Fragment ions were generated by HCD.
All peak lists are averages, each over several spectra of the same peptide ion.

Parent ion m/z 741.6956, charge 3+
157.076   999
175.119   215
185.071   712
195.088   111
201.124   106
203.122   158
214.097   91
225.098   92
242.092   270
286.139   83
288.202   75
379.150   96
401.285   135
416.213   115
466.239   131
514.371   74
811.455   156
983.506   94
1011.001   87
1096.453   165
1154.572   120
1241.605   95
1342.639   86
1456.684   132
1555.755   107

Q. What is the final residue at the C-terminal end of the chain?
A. R = arginine.

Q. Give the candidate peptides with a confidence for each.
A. W(+15.99)GHSAIVNTSGNGDC(+57.02)HIILR (confidence 90%); or WGH(+15.99)SAIVNTSGNGDC(+57.02)HIILR (confidence 5%)

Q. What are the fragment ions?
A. 242.092 (b_2-18), 175.119 (y_1), 811.455 (y_6), 401.285 (y_3), 1456.684 (y_13), 1154.572 (y_10), 1555.755 (y_14), 379.150 (b_3-18), 1241.605 (y_11), 983.506 (y_8), 1011.001 (y_19^2), 1342.639 (y_12), 288.202 (y_2), 514.371 (y_4)

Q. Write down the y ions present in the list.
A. y1, y2, y3, y4, y6, y8, y10, y11, y12, y13, y14 and y19.